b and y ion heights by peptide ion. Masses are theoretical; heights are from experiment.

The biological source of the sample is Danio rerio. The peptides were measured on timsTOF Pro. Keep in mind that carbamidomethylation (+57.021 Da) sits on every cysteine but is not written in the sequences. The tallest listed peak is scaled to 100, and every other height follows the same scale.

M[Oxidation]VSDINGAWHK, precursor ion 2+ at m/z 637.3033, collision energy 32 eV
284.17(100%) (y2)
470.25(34%) (y3)
541.29(69%) (y4)
598.31(20%) (y5)
676.30(57%) (b6)
712.35(49%) (y6)
940.46(31%) (y8)
1027.50(54%) (y9)

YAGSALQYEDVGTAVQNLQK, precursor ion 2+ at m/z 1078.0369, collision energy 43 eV
275.17(27%) (y2)
292.13(19%) (b3)
379.16(68%) (b4)
388.26(37%) (y3)
450.20(84%) (b5)
502.30(64%) (y4)
563.28(56%) (b6)
630.36(79%) (y5)
691.34(100%) (b7)
729.43(46%) (y6)
800.46(70%) (y7)
854.40(21%) (b8)
901.51(9%) (y8)
958.53(64%) (y9)
983.45(12%) (b9)
1057.60(38%) (y10)
1098.47(21%) (b10)
1172.63(17%) (y11)
1197.54(31%) (b11)
1254.56(31%) (b12)
1301.67(24%) (y12)
1355.61(38%) (b13)
1464.73(10%) (y13)

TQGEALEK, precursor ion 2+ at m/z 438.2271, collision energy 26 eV
276.16(87%) (y2)
287.14(67%) (b3)
389.24(100%) (y3)
416.18(42%) (b4)
460.28(32%) (y4)
589.32(18%) (y5)
646.34(73%) (y6)
774.40(62%) (y7)

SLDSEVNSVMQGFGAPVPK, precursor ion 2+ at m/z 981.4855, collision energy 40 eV
244.17(88%) (y2)
403.18(86%) (b4)
440.29(33%) (y4)
511.32(41%) (y5)
532.22(31%) (b5)
568.35(93%) (y6)
631.29(62%) (b6)
715.41(74%) (y7)
745.34(43%) (b7)
772.44(66%) (y8)
900.49(16%) (y9)
931.44(100%) (b9)
1031.53(47%) (y10)
1130.60(76%) (y11)
1217.63(34%) (y12)

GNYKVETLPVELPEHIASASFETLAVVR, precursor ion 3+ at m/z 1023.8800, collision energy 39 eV
335.14(46%) (b3)
444.29(74%) (y4)
463.23(49%) (b4)
562.30(100%) (b5)
691.34(46%) (b6)
720.89(81%) (b13^2)
750.91(67%) (y14^2)
792.39(44%) (b7)
853.94(82%) (b15^2)
863.96(88%) (y16^2)
905.47(21%) (b8)
920.50(77%) (y17^2)
946.00(47%) (b17^2)
1083.08(84%) (y20^2)
1142.09(84%) (b21^2)

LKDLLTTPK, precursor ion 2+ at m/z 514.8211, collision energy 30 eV
244.17(28%) (y2)
345.21(48%) (y3)
357.21(97%) (b3)
446.26(49%) (y4)
470.30(40%) (b4)
559.34(54%) (y5)
583.38(15%) (b5)
672.43(31%) (y6)
684.43(14%) (b6)
785.48(27%) (b7)
787.46(100%) (y7)
915.55(8%) (y8)

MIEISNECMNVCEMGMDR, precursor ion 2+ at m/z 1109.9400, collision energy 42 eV
245.13(47%) (b2)
290.15(53%) (y2)
374.17(100%) (b3)
421.19(60%) (y3)
478.21(48%) (y4)
487.26(27%) (b4)
574.29(88%) (b5)
609.25(22%) (y5)
688.33(10%) (b6)
738.29(26%) (y6)
817.38(10%) (b7)
898.32(42%) (y7)
977.41(30%) (b8)
997.39(30%) (y8)
1111.43(53%) (y9)
1222.49(52%) (b10)
1242.47(24%) (y10)
1321.56(24%) (b11)

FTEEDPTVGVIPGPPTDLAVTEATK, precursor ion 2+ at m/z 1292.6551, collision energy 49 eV
248.16(15%) (y2)
319.20(16%) (y3)
448.24(19%) (y4)
507.21(13%) (b4)
549.29(72%) (y5)
622.24(57%) (b5)
648.36(100%) (y6)
719.29(51%) (b6)
719.39(16%) (y7)
820.34(37%) (b7)
832.48(28%) (y8)
919.40(63%) (b8)
976.43(34%) (b9)
1075.49(44%) (b10)
1188.58(32%) (b11)
1342.65(15%) (b13)
1396.73(54%) (y14)
1608.88(13%) (y16)

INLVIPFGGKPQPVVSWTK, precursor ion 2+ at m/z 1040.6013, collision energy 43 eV
341.22(72%) (b3)
440.29(84%) (b4)
521.27(100%) (y4)
553.37(63%) (b5)
620.34(32%) (y5)
797.49(12%) (b7)
816.46(14%) (y7)
854.51(33%) (b8)
944.52(59%) (y8)
1041.57(17%) (y9)
1527.83(12%) (y14)

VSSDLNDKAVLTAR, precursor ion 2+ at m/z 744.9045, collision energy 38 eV
246.16(55%) (y2)
274.14(34%) (b3)
347.20(92%) (y3)
389.17(32%) (b4)
460.29(100%) (y4)
502.25(33%) (b5)
559.36(45%) (y5)
616.29(9%) (b6)
630.39(55%) (y6)
731.32(20%) (b7)
758.49(77%) (y7)
859.42(17%) (b8)
873.52(9%) (y8)
930.45(7%) (b9)
987.56(52%) (y9)
1029.52(24%) (b10)
1100.64(14%) (y10)
1142.61(14%) (b11)

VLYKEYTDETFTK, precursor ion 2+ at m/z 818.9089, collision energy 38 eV
213.16(100%) (b2)
376.22(90%) (b3)
496.28(60%) (y4)
504.32(22%) (b4)
625.32(38%) (y5)
633.36(86%) (b5)
740.35(60%) (y6)
796.42(24%) (b6)
841.39(98%) (y7)
1004.46(18%) (y8)
1012.50(72%) (b8)
1133.50(46%) (y9)
1261.59(78%) (y10)

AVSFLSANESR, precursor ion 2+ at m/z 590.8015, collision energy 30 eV
258.14(49%) (b3)
262.15(29%) (y2)
405.21(29%) (b4)
505.24(35%) (y4)
518.30(20%) (b5)
576.27(32%) (y5)
605.33(18%) (b6)
663.31(100%) (y6)
676.37(7%) (b7)
776.39(80%) (y7)
923.46(49%) (y8)
1010.49(25%) (y9)

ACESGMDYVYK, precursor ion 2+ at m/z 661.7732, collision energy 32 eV
232.08(35%) (b2)
310.18(70%) (y2)
361.12(100%) (b3)
409.24(69%) (y3)
448.15(28%) (b4)
505.17(53%) (b5)
572.31(40%) (y4)
636.21(52%) (b6)
687.33(37%) (y5)
751.24(20%) (b7)
818.38(21%) (y6)
875.40(81%) (y7)
962.43(98%) (y8)
1091.47(57%) (y9)
1251.50(18%) (y10)

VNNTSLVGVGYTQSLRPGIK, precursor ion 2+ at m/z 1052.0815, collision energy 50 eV
214.12(7%) (b2)
317.22(3%) (y3)
328.16(20%) (b3)
414.27(100%) (y4)
429.21(34%) (b4)
516.24(32%) (b5)
570.37(42%) (y5)
629.33(51%) (b6)
683.46(35%) (y6)
728.39(60%) (b7)
770.49(20%) (y7)
785.42(35%) (b8)
884.48(32%) (b9)
898.55(15%) (y8)
941.51(4%) (b10)
999.59(9%) (y9)
1104.57(7%) (b11)
1162.66(11%) (y10)
1205.62(8%) (b12)
1219.68(15%) (y11)
1318.75(11%) (y12)
1375.77(30%) (y13)
1474.84(9%) (y14)
1587.92(11%) (y15)